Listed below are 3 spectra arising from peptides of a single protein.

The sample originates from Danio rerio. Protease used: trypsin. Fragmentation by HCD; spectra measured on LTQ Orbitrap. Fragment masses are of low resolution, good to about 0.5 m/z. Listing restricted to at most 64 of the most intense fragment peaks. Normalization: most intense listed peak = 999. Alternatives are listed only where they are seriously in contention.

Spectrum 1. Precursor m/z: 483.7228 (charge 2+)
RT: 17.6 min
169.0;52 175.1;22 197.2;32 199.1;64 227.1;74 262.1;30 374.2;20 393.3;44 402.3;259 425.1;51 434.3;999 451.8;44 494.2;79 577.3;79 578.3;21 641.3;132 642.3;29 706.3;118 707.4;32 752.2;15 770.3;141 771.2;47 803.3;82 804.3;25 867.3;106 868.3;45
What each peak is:
y1 +R 175.1
y2 +S 262.1
y3 +M 393.3
y4 +T 494.2
y5 +M[Oxidation] 641.3
y6 +E 770.3
y7 +P 867.3
y7²⁺ 434.3
b2 +VP 197.2
y7-H2O²⁺ 425.1
a2 169.0
y5 M+1 642.3
y6 M+1 771.2
y7 M+1 868.3
Peptide matches:
  VPEM[Oxidation]TMSR, firm, 98%

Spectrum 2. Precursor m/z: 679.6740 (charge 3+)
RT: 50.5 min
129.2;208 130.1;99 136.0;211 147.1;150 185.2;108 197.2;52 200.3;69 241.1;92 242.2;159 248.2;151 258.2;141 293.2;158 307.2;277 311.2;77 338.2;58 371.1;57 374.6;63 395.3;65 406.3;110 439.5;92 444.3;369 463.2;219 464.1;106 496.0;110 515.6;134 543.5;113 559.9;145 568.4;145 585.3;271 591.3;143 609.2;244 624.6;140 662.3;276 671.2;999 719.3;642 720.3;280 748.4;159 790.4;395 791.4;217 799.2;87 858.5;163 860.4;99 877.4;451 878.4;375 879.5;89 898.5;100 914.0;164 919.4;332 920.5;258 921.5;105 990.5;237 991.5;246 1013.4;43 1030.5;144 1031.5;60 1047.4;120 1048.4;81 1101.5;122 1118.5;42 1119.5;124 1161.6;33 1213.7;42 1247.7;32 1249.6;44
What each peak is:
y1 +K 147.1
y2 +C[Carbamidomethyl] 307.2
y3 +V 406.3
y4 +G 463.2
y5 +Q 591.3
y6 +A 662.3
y7 +G 719.3
y8 +A 790.4
y9 +E 919.4
y10 +Q 1047.4
b5 585.3
b5²⁺ 293.2
b6 +Y 748.4
b6²⁺ 374.6
b7 +E 877.4
b7²⁺ 439.5
b8 +L 990.5
b8²⁺ 496.0
b9 +Q 1118.5
b9²⁺ 559.9
b10 +E 1247.7
b10²⁺ 624.6
y1-H2O 129.2
y10-NH3 1030.5
b5-NH3 568.4
b7-NH3 860.4
b9-NH3 1101.5
a4 444.3
Y immonium 136.0
y7 M+1 720.3
y8 M+1 791.4
y10-NH3 M+1 1031.5
y10 M+1 1048.4
Peptide matches:
  KTQNIYELQEAGAQGVC[Carbamidomethyl]K, firm, 99%

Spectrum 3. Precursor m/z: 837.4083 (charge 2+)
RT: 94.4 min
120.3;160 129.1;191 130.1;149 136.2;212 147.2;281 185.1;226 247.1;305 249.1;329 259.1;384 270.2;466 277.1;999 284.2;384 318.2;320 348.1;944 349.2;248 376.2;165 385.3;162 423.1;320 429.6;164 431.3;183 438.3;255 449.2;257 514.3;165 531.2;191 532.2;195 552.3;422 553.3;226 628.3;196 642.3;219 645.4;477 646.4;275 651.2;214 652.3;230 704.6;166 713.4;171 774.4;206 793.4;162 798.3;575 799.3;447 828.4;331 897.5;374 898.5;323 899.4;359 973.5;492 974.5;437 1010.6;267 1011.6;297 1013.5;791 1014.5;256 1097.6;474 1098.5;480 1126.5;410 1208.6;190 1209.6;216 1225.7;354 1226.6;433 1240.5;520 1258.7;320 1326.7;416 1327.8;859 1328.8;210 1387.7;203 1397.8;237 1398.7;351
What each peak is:
y1 +K 147.2
y3 +FE 423.1
y4 +E 552.3
y6 +FV 798.3
y7 +V 897.5
y8 +L 1010.6
y9 +S 1097.6
y10 +Q 1225.7
y11 +T 1326.7
y12 +A 1397.8
b2 +M[Oxidation]E 277.1
b3 +A 348.1
b4 +T 449.2
b12 1398.7
y1-H2O 129.1
y10-NH3 1208.6
b2-H2O 259.1
b4-H2O 431.3
a2 249.1
precursor-H2O²⁺ 828.4
Peptide matches:
  M[Oxidation]EATQSLVFVEFEK, firm, 99%

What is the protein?
Vitellogenin 2 (vtg2, Q1MTC4).